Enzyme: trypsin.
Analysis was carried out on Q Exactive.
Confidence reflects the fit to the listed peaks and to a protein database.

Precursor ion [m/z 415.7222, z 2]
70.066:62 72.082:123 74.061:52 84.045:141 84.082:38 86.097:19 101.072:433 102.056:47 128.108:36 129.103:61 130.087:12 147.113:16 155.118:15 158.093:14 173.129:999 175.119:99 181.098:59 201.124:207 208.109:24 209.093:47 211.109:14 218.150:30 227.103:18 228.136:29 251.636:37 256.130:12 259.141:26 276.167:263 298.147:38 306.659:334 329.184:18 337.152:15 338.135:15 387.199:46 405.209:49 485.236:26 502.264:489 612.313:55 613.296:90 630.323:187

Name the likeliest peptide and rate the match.
TVQPETR
Match confidence: very high, 99%

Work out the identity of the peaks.
  70.066 Imm-P
  72.082 Imm-V
  74.061 a(1)
  84.045 Imm-E-H2O
  101.072 Imm-Q
  102.056 Imm-E
  158.093 y(1)-NH3
  173.129 a(2)
  175.119 y(1)
  201.124 b(2)
  209.093 PE-H2O internal
  227.103 PE internal
  228.136 VQ internal
  251.636 y(4) 2+
  259.141 y(2)-NH3
  276.167 y(2)
  306.659 y(5)-H2O 2+
  329.184 b(3)
  387.199 y(3)-H2O
  405.209 y(3)
  485.236 y(4)-NH3
  502.264 y(4)
  612.313 y(5)-H2O
  613.296 y(5)-NH3
  630.323 y(5)